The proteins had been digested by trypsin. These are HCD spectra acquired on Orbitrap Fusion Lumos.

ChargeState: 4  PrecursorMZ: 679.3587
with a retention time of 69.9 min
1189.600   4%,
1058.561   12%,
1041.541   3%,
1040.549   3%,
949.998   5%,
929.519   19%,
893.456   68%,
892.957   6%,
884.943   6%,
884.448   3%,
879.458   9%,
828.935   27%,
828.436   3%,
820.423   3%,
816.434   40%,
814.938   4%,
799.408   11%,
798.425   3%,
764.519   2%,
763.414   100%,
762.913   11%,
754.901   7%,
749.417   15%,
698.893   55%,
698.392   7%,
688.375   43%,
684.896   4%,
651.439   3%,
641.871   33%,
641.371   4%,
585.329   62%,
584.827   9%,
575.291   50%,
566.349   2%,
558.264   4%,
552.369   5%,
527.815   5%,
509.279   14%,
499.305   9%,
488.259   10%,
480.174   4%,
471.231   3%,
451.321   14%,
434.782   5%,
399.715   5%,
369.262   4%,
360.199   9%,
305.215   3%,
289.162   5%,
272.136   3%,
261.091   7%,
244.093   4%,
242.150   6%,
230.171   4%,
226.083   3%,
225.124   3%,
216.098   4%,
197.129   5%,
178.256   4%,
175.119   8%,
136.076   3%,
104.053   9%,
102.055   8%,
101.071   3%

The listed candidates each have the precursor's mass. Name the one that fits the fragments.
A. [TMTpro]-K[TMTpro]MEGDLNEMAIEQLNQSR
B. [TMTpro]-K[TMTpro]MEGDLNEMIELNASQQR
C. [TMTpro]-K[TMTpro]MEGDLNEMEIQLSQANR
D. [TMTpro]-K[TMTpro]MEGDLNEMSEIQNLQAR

It is C, [TMTpro]-K[TMTpro]MEGDLNEMEIQLSQANR.

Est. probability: 99%
Peak assignments: y1 = 175.12, y2 = 289.16, y3 = 360.20, y4 = 488.26, y5 = 575.29, y6 = 688.38, y7 = 816.43, y8 = 929.52, y9 = 1058.56, y10 = 1189.60, b1++ = 369.26, b2++ = 434.78, b3++ = 499.31, b4++ = 527.82, b5++ = 585.33, b6++ = 641.87, b7++ = 698.89, b8++ = 763.41, b9++ = 828.94, b10++ = 893.46, b11++ = 950.00, y2-NH3 = 272.14, y4-NH3 = 471.23, y5-NH3 = 558.26, y7-H2O = 798.43, y7-NH3 = 799.41, y7-H2O++ = 399.72, y9-H2O = 1040.55, y9-NH3 = 1041.54, b8-NH3++ = 754.90, b9-NH3++ = 820.42, b10-H2O++ = 884.45, b10-NH3++ = 884.94, internal-SQ = 216.10, internal-NE-H2O = 226.08, internal-IQ = 242.15, internal-NE = 244.09, internal-ME = 261.09, imm. Q = 101.07, imm. E = 102.06, imm. M = 104.05, tag ion = 305.22